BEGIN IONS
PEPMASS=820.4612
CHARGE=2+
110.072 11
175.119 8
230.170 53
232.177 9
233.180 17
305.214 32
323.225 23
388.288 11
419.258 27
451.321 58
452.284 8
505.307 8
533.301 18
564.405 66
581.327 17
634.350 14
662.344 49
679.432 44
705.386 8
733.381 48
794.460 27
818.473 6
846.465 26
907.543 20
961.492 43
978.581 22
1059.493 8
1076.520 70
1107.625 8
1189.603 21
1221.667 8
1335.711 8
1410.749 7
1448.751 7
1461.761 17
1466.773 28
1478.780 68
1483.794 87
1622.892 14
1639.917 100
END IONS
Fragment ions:
451.321	y1 +K(tmtpro)
564.405	y2 +L
679.432	y3 +D
794.460	y4 +D
907.543	y5 +L
978.581	y6 +A
1107.625	y7 +E
1221.667	y8 +N
419.258	b1 +(tmtpro)-N
533.301	b2 +N
662.344	b3 +E
733.381	b4 +A
846.465	b5 +L
961.492	b6 +D
1076.520	b7 +D
1189.603	b8 +L
1059.493	b7-NH3
505.307	a2
634.350	a3
705.386	a4
818.473	a5
1639.917	p
305.214	cleaved tag
Candidate sequences:
1. (tmtpro)-NNEALDDLK(tmtpro) (99%)
Modified residues: a TMTpro tag on the N-terminus and a TMTpro tag on K9 | Calculated mass: 1638.9074 Da | Intensity explained: 65% | Bond coverage: 8 of 8 | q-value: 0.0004 | Source protein: Endoplasmic reticulum junction formation protein lunapark (LNPK, Q9C0E8) | Organism: Homo sapiens | Residues the ladder does not order: none

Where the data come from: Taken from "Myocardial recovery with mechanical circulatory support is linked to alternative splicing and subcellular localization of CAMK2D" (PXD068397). Sampled organism(s): Homo sapiens. Peptides were generated by digestion with trypsin. Instrument | Q Exactive HF-X. These are deconvoluted peaks, so an ion of higher charge, the precursor included, can appear at its 1+ m/z.